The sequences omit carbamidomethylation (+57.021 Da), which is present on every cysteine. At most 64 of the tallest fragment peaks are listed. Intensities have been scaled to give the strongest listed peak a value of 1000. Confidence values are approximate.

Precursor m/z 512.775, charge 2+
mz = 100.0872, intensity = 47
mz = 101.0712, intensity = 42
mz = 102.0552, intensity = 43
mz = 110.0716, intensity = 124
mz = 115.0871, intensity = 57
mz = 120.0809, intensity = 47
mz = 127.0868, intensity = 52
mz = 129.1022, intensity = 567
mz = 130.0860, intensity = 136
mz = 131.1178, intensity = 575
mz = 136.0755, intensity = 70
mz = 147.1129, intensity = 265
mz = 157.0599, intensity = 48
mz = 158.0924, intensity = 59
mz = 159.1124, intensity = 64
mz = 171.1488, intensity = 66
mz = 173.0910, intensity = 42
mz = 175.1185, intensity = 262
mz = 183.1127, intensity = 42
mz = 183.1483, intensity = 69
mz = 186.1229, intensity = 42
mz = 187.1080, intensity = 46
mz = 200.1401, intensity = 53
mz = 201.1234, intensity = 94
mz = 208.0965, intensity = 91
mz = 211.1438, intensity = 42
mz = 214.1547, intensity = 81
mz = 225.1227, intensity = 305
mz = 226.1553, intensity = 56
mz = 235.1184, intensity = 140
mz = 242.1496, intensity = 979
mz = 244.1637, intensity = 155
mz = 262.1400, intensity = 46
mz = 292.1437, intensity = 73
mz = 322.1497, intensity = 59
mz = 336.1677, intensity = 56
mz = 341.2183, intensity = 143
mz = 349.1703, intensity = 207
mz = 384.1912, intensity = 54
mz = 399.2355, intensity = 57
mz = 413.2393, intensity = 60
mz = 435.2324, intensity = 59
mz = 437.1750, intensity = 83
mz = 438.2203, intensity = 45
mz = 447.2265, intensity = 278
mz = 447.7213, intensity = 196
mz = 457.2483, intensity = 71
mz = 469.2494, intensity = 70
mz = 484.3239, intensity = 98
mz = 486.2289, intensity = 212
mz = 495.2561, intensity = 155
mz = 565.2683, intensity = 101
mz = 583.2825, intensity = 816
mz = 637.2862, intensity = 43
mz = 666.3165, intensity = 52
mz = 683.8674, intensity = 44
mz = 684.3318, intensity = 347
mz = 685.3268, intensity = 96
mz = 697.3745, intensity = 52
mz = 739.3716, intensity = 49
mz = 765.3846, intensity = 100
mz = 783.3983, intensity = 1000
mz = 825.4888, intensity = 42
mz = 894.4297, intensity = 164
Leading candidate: LQVTPHSDK (prob. 99%)
Chemical formula: C44H73N13O15; Matched intensity: 70%; Backbone bonds with an ion: 7 of 8; Protein: Protein kinase domain-containing protein (AXG93_1629s1070, A0A176WDN2); Residues: 484-492
Labelled peaks:
immonium Q 101.0712
immonium H 110.0716
y1-H2O 129.1022
y1-NH3 130.0860
y1 147.1129
VT-H2O internal 183.1127
VT internal 201.1234
a2 214.1547
b2-NH3 225.1227
PH internal 235.1184
b2 242.1496
y2 262.1400
y5²⁺ 292.1437
PHS internal 322.1497
TPH internal 336.1677
b3 341.2183
y3 349.1703
VTPH internal 435.2324
PHSD internal 437.1750
y8-H2O²⁺ 447.2265
y8-NH3²⁺ 447.7213
y4 486.2289
y5-H2O 565.2683
y5 583.2825
y6-H2O 666.3165
y6 684.3318
y7-H2O 765.3846
y7 783.3983
y8-NH3 894.4297

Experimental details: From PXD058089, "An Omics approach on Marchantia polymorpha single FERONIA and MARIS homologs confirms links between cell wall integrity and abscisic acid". Taxonomy: Marchantia polymorpha. The sample: run type: fraction series; material: thallus with rhizoids; pooled conditions: Tak-1, Tak-2, Mpfer-1, Mpmri-1; extract: strong cation exchange fractionation; fraction: SCX fraction 7. Peptides were generated by digestion with trypsin. Instrument: Q Exactive Plus (fragmentation by HCD).